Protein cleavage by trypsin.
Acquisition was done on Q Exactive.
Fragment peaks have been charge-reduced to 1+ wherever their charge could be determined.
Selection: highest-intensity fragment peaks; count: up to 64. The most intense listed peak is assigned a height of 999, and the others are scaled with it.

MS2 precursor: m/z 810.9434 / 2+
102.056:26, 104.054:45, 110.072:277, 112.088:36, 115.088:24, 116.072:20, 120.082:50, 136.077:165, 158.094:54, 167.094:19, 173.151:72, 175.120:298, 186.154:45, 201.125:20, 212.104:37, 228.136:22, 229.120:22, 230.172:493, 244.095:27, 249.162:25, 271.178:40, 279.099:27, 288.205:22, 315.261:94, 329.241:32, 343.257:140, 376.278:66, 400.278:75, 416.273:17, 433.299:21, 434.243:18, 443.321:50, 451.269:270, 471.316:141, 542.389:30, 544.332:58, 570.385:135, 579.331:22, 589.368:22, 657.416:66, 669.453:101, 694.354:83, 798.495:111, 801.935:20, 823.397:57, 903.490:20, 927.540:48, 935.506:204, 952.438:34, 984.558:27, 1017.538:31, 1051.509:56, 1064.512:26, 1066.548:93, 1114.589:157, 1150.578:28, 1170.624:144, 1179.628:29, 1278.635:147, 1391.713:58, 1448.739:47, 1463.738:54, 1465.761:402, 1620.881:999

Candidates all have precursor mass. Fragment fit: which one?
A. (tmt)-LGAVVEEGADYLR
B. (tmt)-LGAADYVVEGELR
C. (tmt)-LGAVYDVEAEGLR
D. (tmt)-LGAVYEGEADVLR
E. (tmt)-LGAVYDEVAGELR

A, that is, (tmt)-LGAVVEEGADYLR.

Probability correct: 0.99
Explained peaks: imm E = 102.056, imm R-NH3 = 112.088, imm Y = 136.077, y1-NH3 = 158.094, y1 = 175.120, int. GAV = 228.136, intact tag = 230.172, int. GAD = 244.095, y2-NH3 = 271.178, y2 = 288.205, a1 = 315.261, b1 = 343.257, b2 = 400.278, y3-NH3 = 434.243, a3 = 443.321, y3 = 451.269, b3 = 471.316, a4 = 542.389, b4 = 570.385, b5 = 669.453, y6 = 694.354, b6 = 798.495, parent-H2O++ = 801.935, y7 = 823.397, b7 = 927.540, y8 = 952.438, b8 = 984.558, y9 = 1051.509, y10 = 1150.578, b10 = 1170.624, y12 = 1278.635, parent = 1620.881